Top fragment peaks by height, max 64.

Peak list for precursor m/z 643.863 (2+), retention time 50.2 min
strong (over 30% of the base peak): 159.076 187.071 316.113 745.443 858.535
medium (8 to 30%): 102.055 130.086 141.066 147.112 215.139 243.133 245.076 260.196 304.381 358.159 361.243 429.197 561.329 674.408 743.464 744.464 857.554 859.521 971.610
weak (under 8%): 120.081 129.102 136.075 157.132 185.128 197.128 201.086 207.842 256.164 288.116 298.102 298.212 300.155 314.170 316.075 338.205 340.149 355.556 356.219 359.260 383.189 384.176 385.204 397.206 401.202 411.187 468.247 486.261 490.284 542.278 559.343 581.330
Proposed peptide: GEELLALAETIK
Probability: 99%
Monoisotopic mass: 1285.7129 Da; Cleavages seen: 9 of 11; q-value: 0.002; Protein match: Uncharacterized protein (PCOR1329_LOCUS17009, A0ABN9R288); Neutral mass: 1285.711 Da
Marked peaks: imm E 102.055, y1-H2O 129.102, y1-NH3 130.086, y1 147.112, internal LA-CO 157.132, a2 159.076, internal LA 185.128, b2 187.071, internal TI-H2O 197.128, internal AE 201.086, internal TI 215.139, internal EL 243.133, internal ALA 256.164, y2 260.196, a3 288.116, b3-H2O 298.102, internal LLA 298.212, internal LAE 314.170, b3 316.113, internal ELL-H2O 338.205, internal ELL 356.219, y3 361.243, internal ALAE 385.204, a4 401.202, b4-H2O 411.187, b4 429.197, y4 490.284, b5 542.278, y6 674.408, y7 745.443, y8 858.535, y9 971.610

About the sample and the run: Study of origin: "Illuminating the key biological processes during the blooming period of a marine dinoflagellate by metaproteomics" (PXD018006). The analysed material came from Prorocentrum donghaiense. Sample details: material: cells (field phytoplankton); setting: coastal sea, dinoflagellate bloom area; extract: tryptic peptides, high-pH reversed-phase fraction. Digestion was done with trypsin. The mass spectrometer used was Q Exactive HF, with HCD as the fragmentation method.